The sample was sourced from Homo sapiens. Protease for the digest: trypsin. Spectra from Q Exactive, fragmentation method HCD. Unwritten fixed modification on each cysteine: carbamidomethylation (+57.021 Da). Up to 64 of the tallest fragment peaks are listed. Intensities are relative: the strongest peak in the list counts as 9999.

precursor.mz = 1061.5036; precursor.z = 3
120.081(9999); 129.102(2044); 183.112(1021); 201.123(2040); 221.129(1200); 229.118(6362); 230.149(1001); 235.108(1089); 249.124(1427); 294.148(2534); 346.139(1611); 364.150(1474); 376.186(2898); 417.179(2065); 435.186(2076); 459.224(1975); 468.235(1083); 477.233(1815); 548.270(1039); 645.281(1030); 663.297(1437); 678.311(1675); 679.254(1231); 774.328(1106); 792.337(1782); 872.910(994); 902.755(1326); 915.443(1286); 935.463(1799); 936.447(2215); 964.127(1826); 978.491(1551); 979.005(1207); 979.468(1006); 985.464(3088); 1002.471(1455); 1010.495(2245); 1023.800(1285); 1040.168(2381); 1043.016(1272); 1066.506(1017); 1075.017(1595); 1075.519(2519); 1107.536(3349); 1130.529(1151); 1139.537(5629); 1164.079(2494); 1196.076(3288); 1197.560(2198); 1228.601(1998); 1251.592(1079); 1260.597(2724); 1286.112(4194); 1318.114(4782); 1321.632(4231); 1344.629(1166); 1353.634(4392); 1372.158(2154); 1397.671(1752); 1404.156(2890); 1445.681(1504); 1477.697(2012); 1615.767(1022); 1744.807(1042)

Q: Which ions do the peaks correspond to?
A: {"120.081": "F immonium", "129.102": "y1-H2O", "201.123": "a2", "221.129": "internal FT-CO", "229.118": "b2", "230.149": "y2-CH4SO", "235.108": "internal FS", "249.124": "internal FT", "294.148": "y2", "346.139": "internal DFT-H2O", "364.150": "internal DFT", "376.186": "b3", "435.186": "internal DFTA", "459.224": "b4-H2O", "468.235": "y8++", "477.233": "b4", "548.270": "b5", "645.281": "b6-H2O", "663.297": "b6", "678.311": "y6", "774.328": "b7-H2O", "792.337": "b7", "872.910": "y15++", "935.463": "y8", "978.491": "y17-CH4SO++", "985.464": "y25+++", "1010.495": "y17++", "1023.800": "y26+++", "1040.168": "precursor-CH4SO+++", "1043.016": "y18-CH4SO++", "1066.506": "y18-NH3++", "1075.017": "y18++", "1075.519": "y18++ M+1", "1107.536": "y19-CH4SO++", "1130.529": "y19-H2O++", "1139.537": "y19++", "1164.079": "y20-CH4SO++", "1196.076": "y20++", "1197.560": "y10", "1228.601": "y21-CH4SO++", "1251.592": "y21-H2O++", "1260.597": "y21++", "1286.112": "y22-CH4SO++", "1318.114": "y22++", "1321.632": "y23-CH4SO++", "1344.629": "y23-H2O++", "1353.634": "y23++", "1372.158": "y24-CH4SO++", "1397.671": "y12", "1404.156": "y24++", "1477.697": "y25++", "1615.767": "y14", "1744.807": "y15"}

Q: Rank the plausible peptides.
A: IDFTADQ[+0.9840]IEEFKEAFSLFDRTPTGEM[+15.9949]K (98%)